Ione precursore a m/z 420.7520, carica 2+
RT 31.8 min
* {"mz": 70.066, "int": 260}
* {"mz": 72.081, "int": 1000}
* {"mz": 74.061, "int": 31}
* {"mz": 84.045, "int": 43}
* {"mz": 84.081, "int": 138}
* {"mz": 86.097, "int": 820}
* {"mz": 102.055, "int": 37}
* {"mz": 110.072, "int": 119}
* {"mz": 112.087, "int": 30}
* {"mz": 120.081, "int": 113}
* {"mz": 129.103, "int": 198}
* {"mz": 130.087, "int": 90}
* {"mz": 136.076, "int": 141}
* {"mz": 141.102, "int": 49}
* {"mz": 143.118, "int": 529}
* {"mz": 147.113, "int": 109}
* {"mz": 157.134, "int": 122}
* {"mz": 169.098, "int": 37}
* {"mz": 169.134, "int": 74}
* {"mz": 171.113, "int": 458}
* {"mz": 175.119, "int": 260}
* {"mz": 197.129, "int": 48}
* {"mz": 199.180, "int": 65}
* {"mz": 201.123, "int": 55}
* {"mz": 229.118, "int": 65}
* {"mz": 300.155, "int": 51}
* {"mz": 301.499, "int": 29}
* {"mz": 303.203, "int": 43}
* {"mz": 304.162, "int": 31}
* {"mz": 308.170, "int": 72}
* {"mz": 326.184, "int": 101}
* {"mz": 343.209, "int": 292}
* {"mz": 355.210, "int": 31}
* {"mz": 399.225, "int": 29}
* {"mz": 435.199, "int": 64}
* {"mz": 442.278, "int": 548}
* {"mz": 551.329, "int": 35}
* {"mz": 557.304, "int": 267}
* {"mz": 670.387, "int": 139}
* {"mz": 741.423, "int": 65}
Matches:
1) VALDVPAR | confident
PTMs: none
Calculated monoisotopic mass: 839.4865 Da
Share of listed intensity explained: 77%
Cleavages seen: 6 of 7
From protein: Methionyl-tRNA formyltransferase (fmt, A0ABY6I254)
Residues: 95-102
Taxon: Streptomyces peucetius
Neutral mass: 839.489 Da
Order not fixed by the main ion series: P6-A7
Ion assignments: {"imm(P)": 70.066, "imm(V)": 72.081, "imm(L/I)": 86.097, "imm(R-NH3)": 112.087, "int PA-CO": 141.102, "a2": 143.118, "int PA": 169.098, "int VP-CO": 169.134, "b2": 171.113, "y1": 175.119, "int VP": 197.129, "int LD-CO": 201.123, "int LD": 229.118, "int ALD": 300.155, "y3-NH3": 326.184, "y3": 343.209, "b4": 399.225, "y4": 442.278, "y5": 557.304, "y6": 670.387, "y7": 741.423}

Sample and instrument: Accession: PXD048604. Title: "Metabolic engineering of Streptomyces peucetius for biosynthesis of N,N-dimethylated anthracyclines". The sample originates from Streptomyces peucetius subsp. caesius. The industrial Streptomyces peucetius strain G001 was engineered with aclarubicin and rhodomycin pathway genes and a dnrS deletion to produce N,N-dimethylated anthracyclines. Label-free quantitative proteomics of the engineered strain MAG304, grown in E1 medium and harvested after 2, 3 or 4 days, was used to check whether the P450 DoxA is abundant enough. Digestion of the proteins employed trypsin. MS2 spectra: HCD, acquired on Q Exactive HF.